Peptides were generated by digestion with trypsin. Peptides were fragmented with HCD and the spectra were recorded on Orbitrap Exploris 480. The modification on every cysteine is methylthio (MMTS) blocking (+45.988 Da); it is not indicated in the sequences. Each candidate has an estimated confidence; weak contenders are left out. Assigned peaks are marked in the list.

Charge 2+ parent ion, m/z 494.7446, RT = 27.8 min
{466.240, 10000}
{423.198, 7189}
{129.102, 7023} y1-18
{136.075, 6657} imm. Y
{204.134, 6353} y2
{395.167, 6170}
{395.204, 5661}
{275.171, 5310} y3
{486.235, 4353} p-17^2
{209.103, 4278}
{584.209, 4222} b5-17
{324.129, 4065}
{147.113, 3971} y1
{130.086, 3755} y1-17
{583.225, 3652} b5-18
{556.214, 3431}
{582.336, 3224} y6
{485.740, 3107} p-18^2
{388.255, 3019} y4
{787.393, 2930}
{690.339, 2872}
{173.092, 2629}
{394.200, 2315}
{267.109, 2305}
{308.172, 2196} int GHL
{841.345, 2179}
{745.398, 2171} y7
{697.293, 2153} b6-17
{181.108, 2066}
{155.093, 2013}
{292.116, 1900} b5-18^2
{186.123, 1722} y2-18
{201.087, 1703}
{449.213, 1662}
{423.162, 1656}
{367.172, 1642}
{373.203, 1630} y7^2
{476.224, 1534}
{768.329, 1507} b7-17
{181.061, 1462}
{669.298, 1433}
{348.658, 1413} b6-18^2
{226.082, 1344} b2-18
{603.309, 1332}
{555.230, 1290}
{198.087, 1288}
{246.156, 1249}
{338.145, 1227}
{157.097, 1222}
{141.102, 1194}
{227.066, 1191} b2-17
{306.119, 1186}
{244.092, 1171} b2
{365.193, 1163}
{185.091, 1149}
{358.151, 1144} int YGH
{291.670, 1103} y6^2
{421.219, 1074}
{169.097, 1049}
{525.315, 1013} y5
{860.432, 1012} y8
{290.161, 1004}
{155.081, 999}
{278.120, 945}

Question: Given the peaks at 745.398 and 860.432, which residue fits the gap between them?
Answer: Spacing 115.034 -> aspartate (D), residue mass 115.027.

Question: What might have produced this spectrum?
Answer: {"QDYGHLAGK": "confident, 99%"}

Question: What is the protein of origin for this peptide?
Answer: Dynamin-type G domain-containing protein (AXG93_3426s1280, A0A176VES3), residues 268 to 276; the same sequence is also encoded elsewhere (other genes: 1).

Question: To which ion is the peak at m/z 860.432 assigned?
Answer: The peak at m/z 860.432 belongs to y8, i.e. the last 8 residues (DYGHLAGK), charge 1+.